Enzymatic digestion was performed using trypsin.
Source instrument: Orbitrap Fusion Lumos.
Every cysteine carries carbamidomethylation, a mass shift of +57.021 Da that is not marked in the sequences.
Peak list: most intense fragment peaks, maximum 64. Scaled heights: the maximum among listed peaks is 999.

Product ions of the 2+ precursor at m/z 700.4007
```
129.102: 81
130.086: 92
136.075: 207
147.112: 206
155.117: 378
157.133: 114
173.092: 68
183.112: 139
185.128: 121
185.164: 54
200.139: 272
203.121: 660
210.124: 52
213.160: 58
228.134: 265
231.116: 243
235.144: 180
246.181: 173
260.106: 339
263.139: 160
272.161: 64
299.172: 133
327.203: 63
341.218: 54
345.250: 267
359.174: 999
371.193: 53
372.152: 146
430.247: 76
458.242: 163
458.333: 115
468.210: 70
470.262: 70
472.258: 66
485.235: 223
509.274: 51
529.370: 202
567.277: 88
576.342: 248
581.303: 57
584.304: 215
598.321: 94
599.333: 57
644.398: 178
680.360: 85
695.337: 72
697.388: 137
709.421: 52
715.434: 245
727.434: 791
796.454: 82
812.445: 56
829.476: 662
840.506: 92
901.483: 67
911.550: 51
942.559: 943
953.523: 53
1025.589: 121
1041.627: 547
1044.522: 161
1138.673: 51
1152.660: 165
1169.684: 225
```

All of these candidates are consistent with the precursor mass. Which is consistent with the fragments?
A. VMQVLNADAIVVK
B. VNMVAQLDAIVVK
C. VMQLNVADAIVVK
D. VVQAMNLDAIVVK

Option: A; peptide: VMQVLNADAIVVK.

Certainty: high
Ion assignments: 147.112 y1; 246.181 y2; 345.250 y3; 458.333 y4; 529.370 y5; 644.398 y6; 715.434 y7; 829.476 y8; 942.559 y9; 1041.627 y10; 1169.684 y11; 231.116 b2; 359.174 b3; 458.242 b4; 129.102 y1-H2O; 130.086 y1-NH3; 812.445 y8-NH3; 1152.660 y11-NH3; 576.342 y11-H2O(2+); 203.121 a2; 430.247 a4; 157.133 int. AI-CO; 185.128 int. AI; 185.164 int. VL-CO; 200.139 int. QV-CO; 213.160 int. VL; 228.134 int. QV; 260.106 int. MQ; 299.172 int. LNA; 327.203 int. VLN; 341.218 int. QVL; 371.193 int. ADAI; 372.152 int. NADA; 472.258 int. MQVL